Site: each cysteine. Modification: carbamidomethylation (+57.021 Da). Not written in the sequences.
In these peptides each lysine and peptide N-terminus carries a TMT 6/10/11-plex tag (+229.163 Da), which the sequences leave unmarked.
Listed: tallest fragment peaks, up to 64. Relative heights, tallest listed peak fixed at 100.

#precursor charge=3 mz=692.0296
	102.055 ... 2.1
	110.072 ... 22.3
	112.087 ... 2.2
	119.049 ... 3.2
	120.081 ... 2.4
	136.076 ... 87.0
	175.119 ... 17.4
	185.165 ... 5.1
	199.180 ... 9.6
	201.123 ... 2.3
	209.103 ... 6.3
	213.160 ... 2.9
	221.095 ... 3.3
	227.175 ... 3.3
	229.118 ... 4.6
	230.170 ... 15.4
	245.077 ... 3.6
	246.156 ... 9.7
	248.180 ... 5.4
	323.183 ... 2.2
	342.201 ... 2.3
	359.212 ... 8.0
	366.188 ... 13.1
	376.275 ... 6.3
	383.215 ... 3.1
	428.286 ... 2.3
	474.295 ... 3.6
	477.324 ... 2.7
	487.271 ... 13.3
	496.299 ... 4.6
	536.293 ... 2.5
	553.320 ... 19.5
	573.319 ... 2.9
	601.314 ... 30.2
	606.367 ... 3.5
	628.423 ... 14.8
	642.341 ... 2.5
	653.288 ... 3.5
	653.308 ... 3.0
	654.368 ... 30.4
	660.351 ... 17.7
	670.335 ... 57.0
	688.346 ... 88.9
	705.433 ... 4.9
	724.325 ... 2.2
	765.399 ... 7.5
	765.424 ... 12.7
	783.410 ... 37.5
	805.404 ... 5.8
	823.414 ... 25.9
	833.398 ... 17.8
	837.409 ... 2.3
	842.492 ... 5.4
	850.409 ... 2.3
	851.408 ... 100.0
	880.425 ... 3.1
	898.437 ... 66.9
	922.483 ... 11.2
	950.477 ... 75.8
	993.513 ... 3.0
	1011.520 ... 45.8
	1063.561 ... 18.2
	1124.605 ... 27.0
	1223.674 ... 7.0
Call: EQNSYVIIDETGIHAR - secure
Modifications: only the fixed ones; Chemical formula: C87[13C]4H145N24[15N]O30; Theoretical neutral mass: 2073.0694 Da; Mass error: -1.2 ppm; Explained intensity: 91%; Bond coverage: 15 of 15; Order not shown by the fragments: none
Matched peaks:
* 102.055 = imm(E)
* 110.072 = imm(H)
* 112.087 = imm(R-NH3)
* 136.076 = imm(Y)
* 175.119 = y1
* 185.165 = int VI-CO
* 199.180 = int II-CO
* 201.123 = int ID-CO
* 209.103 = int HA
* 213.160 = int VI
* 227.175 = int II
* 229.118 = int ID
* 230.170 = tag ion
* 245.077 = int DE
* 246.156 = y2
* 342.201 = int IID
* 359.212 = b1
* 366.188 = y3-NH3
* 383.215 = y3
* 487.271 = b2
* 496.299 = y4
* 536.293 = y5-NH3
* 553.320 = y5
* 573.319 = a3
* 601.314 = b3
* 654.368 = y6
* 660.351 = a4
* 670.335 = b4-H2O
* 688.346 = b4
* 765.399 = y7-H2O
* 783.410 = y7
* 823.414 = a5
* 833.398 = b5-H2O
* 851.408 = b5
* 880.425 = y8-H2O
* 898.437 = y8
* 922.483 = a6
* 950.477 = b6
* 993.513 = y9-H2O
* 1011.520 = y9
* 1063.561 = b7
* 1124.605 = y10
* 1223.674 = y11

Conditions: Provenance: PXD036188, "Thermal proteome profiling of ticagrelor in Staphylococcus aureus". Source species: Staphylococcus aureus. The sample: tmt mix: ticagrelor doses and temperatures (2D thermal proteome profiling). Enzyme used for proteolysis: trypsin. Instrument used: Q Exactive.